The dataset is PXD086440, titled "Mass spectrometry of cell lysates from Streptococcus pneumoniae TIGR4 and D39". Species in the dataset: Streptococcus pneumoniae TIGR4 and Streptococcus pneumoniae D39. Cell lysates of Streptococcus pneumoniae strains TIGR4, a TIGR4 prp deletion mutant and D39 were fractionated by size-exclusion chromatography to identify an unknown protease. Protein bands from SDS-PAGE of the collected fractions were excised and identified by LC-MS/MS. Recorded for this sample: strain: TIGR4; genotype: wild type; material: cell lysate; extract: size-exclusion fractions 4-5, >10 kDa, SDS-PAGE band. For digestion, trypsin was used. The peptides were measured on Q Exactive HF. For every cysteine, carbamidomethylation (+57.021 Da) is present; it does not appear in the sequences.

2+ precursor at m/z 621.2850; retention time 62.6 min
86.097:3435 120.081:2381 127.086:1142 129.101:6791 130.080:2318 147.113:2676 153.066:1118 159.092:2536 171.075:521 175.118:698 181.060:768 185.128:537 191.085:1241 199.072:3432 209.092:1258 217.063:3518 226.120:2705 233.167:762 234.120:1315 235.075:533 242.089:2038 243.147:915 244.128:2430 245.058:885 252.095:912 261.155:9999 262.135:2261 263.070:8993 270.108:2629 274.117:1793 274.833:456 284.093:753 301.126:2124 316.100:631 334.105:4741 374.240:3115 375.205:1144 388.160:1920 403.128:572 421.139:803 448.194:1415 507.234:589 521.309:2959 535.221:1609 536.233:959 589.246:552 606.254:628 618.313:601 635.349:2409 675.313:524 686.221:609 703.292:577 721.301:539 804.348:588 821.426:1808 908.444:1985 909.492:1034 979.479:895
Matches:
#1 M(ox)DASWNFINK [99%]
Mods: oxidation on M1
Elemental formula: C55H80N14O17S
Monoisotopic mass: 1240.5547 Da
Error: +0.6 ppm
Matched intensity: 65%
Bond coverage: 8 of 9
Taxon: Streptococcus pneumoniae
Stretches of unproven order: M1-D2
Labelled peaks: 86.097 [imm(L/I)]; 120.081 [imm(F)]; 129.101 [y1-H2O]; 147.113 [y1]; 159.092 [imm(W)]; 199.072 [b2-CH4SO]; 235.075 [a2]; 243.147 [y2-H2O]; 244.128 [y2-NH3]; 245.058 [b2-H2O]; 261.155 [y2]; 263.070 [b2]; 270.108 [b3-CH4SO]; 274.117 [int SW]; 316.100 [b3-H2O]; 334.105 [b3]; 374.240 [y3]; 375.205 [int NFI]; 388.160 [int SWN]; 403.128 [b4-H2O]; 421.139 [b4]; 448.194 [int WNF]; 521.309 [y4]; 635.349 [y5]; 821.426 [y6]